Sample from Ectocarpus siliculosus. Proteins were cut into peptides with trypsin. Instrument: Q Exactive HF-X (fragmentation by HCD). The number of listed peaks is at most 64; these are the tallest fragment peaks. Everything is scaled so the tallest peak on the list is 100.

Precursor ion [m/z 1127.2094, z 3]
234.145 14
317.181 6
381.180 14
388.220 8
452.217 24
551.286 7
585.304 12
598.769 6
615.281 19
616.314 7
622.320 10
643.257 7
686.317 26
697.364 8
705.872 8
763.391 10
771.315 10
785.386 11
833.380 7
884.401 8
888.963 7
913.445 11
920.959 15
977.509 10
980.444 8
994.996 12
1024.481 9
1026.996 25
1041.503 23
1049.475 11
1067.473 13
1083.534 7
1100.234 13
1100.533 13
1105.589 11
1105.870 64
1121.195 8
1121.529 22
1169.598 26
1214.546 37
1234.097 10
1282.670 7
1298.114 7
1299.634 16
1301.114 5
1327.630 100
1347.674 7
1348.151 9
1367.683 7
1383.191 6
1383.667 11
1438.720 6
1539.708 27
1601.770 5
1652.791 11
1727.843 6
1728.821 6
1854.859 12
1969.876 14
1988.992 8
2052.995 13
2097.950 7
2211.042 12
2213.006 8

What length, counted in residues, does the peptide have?
Its length is 29 residues.

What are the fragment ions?
m/z 234.145: y_2
m/z 317.181: y_3-CH4SO
m/z 381.180: y_3
m/z 388.220: y_4-CH4SO
m/z 452.217: y_4
m/z 551.286: y_5-CH4SO
m/z 585.304: y_10^2
m/z 598.769: b_10-H2O^2
m/z 615.281: y_5
m/z 616.314: b_5
m/z 622.320: y_6-CH4SO
m/z 643.257: int PDLSDD
m/z 686.317: y_6
m/z 697.364: y_12-NH3^2
m/z 705.872: y_12^2
m/z 763.391: y_13^2
m/z 785.386: y_7
m/z 833.380: b_7
m/z 888.963: y_16-CH4SO^2
m/z 913.445: y_8
m/z 920.959: y_16^2
m/z 977.509: y_9-CH4SO
m/z 980.444: b_8
m/z 994.996: y_18-CH4SO^2
m/z 1024.481: y_9-NH3
m/z 1026.996: y_18^2
m/z 1041.503: y_9
m/z 1049.475: b_18^2
m/z 1067.473: b_9
m/z 1083.534: y_19^2
m/z 1105.870: precursor-CH4SO^3
m/z 1121.195: precursor-H2O^3
m/z 1121.529: precursor-NH3^3
m/z 1169.598: y_10
m/z 1214.546: b_10
m/z 1234.097: b_21^2
m/z 1282.670: y_11
m/z 1298.114: b_22^2
m/z 1299.634: a_11
m/z 1327.630: b_11
m/z 1347.674: b_23^2
m/z 1383.191: b_24^2
m/z 1539.708: b_13
m/z 1652.791: b_14
m/z 1727.843: y_15
m/z 1854.859: b_16
m/z 1969.876: b_17
m/z 1988.992: y_18-CH4SO
m/z 2052.995: y_18
m/z 2097.950: b_18
m/z 2211.042: b_19

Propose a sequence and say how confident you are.
MRVTQGC(cam)FSFLPDLSDDQIKQQVAYAM(ox)SK, 99%